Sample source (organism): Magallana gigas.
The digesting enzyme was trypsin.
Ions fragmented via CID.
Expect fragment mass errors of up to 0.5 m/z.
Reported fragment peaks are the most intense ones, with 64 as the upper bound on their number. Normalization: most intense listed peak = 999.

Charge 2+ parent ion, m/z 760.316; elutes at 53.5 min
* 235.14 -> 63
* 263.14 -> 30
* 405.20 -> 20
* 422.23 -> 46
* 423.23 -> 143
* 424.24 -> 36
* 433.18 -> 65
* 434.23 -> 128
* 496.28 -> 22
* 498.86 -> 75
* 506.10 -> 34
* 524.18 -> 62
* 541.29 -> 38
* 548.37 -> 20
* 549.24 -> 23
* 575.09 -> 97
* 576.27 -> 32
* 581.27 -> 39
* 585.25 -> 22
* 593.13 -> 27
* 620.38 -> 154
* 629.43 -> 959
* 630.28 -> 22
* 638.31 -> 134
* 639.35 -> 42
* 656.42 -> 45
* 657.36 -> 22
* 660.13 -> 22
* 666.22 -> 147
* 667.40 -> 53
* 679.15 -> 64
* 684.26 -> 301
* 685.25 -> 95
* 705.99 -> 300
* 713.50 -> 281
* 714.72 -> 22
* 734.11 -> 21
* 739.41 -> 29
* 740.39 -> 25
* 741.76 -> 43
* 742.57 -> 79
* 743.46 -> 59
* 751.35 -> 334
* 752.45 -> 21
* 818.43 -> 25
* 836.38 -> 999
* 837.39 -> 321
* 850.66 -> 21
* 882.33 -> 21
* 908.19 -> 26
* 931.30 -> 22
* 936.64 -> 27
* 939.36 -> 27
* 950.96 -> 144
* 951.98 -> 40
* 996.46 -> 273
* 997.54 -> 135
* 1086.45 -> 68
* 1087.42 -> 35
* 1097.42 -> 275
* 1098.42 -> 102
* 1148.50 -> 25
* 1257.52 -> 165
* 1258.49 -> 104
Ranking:
#1 YVC(+57.02)TC(+57.02)PTGFSGDR	0.99
Modifications: carbamidomethylation on C3 and carbamidomethylation on C5; Elemental formula: C63H94N18O22S2; Calculated mass: 1518.6231 Da; Bonds covered: 8 of 12; Order not fixed by the main ion series: Y1-V2, S10-R13
Annotated peaks:
- a2, 235.14
- b2, 263.14
- b3-H2O, 405.20
- b3, 423.23
- b3 isotope, 424.24
- y4, 434.23
- a4, 496.28
- y9^2+, 498.86
- b4, 524.18
- y10^2+, 549.24
- y5, 581.27
- y11-H2O^2+ or y6-H2O, 620.38
- y11^2+, 629.43
- y6, 638.31
- y6 isotope, 639.35
- a5, 656.42
- b5-H2O, 666.22
- b5-H2O isotope, 667.40
- b5, 684.26
- b5 isotope, 685.25
- y7, 739.41
- precursor-H2O^2+, 751.35
- y8-H2O, 818.43
- y8, 836.38
- y8 isotope, 837.39
- b7, 882.33
- b8, 939.36
- y9, 996.46
- y9 isotope, 997.54
- b9, 1086.45
- b9 isotope, 1087.42
- y10, 1097.42
- y10 isotope, 1098.42
- y11, 1257.52
- y11 isotope, 1258.49